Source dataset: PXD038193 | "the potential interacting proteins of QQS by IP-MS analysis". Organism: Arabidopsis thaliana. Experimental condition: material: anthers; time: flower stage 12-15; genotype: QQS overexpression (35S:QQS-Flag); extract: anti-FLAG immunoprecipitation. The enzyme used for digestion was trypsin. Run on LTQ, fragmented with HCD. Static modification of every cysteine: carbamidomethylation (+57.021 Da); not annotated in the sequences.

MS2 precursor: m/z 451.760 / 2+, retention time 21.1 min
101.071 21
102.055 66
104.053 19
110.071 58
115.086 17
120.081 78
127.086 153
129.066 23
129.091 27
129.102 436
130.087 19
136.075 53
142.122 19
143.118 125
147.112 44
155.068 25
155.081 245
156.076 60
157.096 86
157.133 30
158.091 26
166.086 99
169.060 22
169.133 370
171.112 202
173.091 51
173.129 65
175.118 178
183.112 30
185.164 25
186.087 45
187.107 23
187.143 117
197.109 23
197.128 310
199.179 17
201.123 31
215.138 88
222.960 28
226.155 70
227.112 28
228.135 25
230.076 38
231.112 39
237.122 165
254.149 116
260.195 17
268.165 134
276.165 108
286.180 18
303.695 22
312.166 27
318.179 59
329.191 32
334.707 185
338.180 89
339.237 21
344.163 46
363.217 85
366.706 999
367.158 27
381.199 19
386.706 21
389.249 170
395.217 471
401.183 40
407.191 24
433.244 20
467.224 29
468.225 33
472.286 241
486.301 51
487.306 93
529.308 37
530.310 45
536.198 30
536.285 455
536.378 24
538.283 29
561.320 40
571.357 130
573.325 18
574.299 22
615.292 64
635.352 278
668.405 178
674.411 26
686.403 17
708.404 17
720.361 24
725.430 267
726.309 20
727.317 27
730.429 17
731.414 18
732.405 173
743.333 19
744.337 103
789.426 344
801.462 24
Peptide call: IGPVM[Oxidation]ITR - 0.99
Modified residues: oxidation on M5
Formula: C39H71N11O11S
Monoisotopic mass: 901.5055 Da
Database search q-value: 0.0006
Order not fixed by the main ion series: none
Annotated peaks: 104.053 [Imm-M], 127.086 [int(GP-CO)], 143.118 [a2], 155.081 [int(GP)], 158.091 [y1-NH3], 169.133 [int(PV-CO)], 171.112 [b2], 175.118 [y1], 187.143 [int(IT-CO)], 197.128 [int(PV)], 215.138 [int(IT)], 254.149 [int(GPV)], 268.165 [b3], 276.165 [y2], 286.180 [y5-CH4SO²⁺], 318.179 [y5²⁺], 334.707 [y6-CH4SO²⁺], 344.163 [int(PVM[Oxidation])], 363.217 [y7-CH4SO²⁺], 366.706 [y6²⁺], 386.706 [y7-NH3²⁺], 389.249 [y3], 395.217 [y7²⁺], 401.183 [int(GPVM[Oxidation])], 472.286 [y4-CH4SO], 536.285 [y4], 571.357 [y5-CH4SO], 635.352 [y5], 668.405 [y6-CH4SO], 725.430 [y7-CH4SO], 732.405 [y6], 789.426 [y7]